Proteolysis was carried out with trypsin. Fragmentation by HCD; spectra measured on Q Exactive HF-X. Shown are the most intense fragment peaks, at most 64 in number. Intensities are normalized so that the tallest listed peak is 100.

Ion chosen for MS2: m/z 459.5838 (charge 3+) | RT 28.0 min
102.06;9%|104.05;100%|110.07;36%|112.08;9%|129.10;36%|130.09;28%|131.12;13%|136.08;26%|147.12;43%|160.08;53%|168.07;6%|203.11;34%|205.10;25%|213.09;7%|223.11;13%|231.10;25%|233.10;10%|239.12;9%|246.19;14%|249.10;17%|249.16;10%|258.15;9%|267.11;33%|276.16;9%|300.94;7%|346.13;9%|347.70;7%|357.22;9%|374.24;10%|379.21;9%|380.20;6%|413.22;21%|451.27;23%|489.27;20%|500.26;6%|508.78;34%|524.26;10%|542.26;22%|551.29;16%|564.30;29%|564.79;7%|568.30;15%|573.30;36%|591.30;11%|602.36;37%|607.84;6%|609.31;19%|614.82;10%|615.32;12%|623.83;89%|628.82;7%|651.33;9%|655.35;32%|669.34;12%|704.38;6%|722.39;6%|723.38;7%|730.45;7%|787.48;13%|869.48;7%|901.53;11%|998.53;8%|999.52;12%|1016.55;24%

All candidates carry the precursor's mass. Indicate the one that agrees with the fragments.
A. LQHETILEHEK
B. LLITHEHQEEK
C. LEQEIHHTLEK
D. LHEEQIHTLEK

Candidate A. Matched b and y fragment ions: 12 for A, 4 for B, 3 for C and 4 for D.

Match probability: 0.99
Matched peaks: y1 at 147.12, y2 at 276.16, y3 at 413.22, y4 at 542.26, y5 at 655.35, y7 at 869.48, y8 at 998.53, y9^2 at 568.30, b3 at 379.21, b5 at 609.31, b6 at 722.39, b9^2 at 551.29, y1-H2O at 129.10, y1-NH3 at 130.09, y2-H2O at 258.15, y4-H2O at 524.26, b5-H2O at 591.30, b6-H2O at 704.38, LEH internal at 380.20, imm(E) at 102.06, imm(H) at 110.07
Probably mixed in: MTEDNGKLDQVK, 3+, precursor 459.90. Ions: b2 at 233.10, y2 at 246.19, y3 at 374.24, y4 at 489.27, y5 at 602.36, y6 at 730.45, y7 at 787.48, y9 at 1016.55